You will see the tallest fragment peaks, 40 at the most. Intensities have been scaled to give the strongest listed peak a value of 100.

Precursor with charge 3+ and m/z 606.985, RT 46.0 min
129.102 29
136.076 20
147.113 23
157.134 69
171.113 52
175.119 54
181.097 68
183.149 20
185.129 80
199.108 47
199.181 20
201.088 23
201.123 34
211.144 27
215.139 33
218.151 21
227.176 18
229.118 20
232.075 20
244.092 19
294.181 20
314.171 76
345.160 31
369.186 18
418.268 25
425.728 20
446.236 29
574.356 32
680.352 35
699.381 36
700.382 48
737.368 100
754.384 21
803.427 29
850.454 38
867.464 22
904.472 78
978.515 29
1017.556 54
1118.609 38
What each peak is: 157.134 -> a2 | 171.113 -> IG internal | 175.119 -> y1 | 185.129 -> b2 | 199.181 -> LL-CO internal | 201.088 -> AE internal | 201.123 -> LD-CO internal | 227.176 -> LL internal | 229.118 -> LD internal | 244.092 -> ADG internal | 314.171 -> b3 | 369.186 -> y7(2+) | 425.728 -> y8(2+) | 446.236 -> y4 | 680.352 -> y6 | 737.368 -> y7 | 850.454 -> y8 | 978.515 -> y10
Proposed peptide: LAELLDADGAIGPHGVDR
Posterior probability: 90%
Not ruled out: -
Chemical formula: C78H127N23O27
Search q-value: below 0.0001
Precursor neutral mass: 1817.933 Da

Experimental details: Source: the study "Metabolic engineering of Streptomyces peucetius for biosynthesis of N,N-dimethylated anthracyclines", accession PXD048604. In terms of species, the sample is from Streptomyces peucetius subsp. caesius. Enzymatic digestion was performed using trypsin. For these measurements the instrument was Q Exactive HF and fragmentation was done by HCD.